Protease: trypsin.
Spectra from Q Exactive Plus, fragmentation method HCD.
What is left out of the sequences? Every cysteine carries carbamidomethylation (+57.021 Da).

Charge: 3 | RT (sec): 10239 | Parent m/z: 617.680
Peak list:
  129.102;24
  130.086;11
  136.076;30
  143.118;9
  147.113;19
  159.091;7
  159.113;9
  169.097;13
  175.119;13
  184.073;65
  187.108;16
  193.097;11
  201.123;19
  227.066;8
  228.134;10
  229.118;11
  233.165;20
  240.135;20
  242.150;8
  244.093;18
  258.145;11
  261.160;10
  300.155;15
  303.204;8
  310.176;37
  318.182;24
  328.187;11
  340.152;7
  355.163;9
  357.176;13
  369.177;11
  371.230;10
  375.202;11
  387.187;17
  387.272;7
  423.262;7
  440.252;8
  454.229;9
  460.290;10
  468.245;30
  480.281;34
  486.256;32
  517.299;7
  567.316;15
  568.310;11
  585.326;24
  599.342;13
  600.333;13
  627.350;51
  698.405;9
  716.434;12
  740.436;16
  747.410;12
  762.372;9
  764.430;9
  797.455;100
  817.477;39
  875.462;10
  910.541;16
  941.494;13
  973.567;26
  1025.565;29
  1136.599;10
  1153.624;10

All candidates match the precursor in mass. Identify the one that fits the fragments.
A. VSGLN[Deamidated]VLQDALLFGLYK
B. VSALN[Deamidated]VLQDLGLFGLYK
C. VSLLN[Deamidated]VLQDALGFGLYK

Option B: VSALN[Deamidated]VLQDLGLFGLYK. Counting the matched b and y ions gives 7 for A, 17 for B and 7 for C.

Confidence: 0.99
Fragment ions: 129.10 y1-H2O+ | 130.09 y1-NH3+ | 136.08 Imm-Y | 147.11 y1+ | 159.11 a2+ | 169.10 b2-H2O+ | 187.11 b2+ | 201.12 int. LN[Deamidated]-CO | 229.12 int. LN[Deamidated] | 233.17 int. LF-CO | 240.14 b3-H2O+ | 242.15 int. LQ | 244.09 int. QD | 258.15 b3+ | 261.16 int. LF | 300.16 int. ALN[Deamidated] | 310.18 y2+ | 318.18 int. GLF | 328.19 int. LN[Deamidated]V | 357.18 int. LQD | 371.23 b4+ | 375.20 int. GLFG | 387.19 int. SALN[Deamidated] | 423.26 y3+ | 468.25 b5-H2O+ | 480.28 y4+ | 486.26 b5+ | 567.32 b6-H2O+ | 568.31 y10-H2O++ | 585.33 b6+ | 627.35 y5+ | 698.41 b7+ | 740.44 y6+ | 797.46 y7+ | 910.54 y8+ | 941.49 b9+ | 1025.57 y9+ | 1136.60 y10-NH3+ | 1153.62 y10+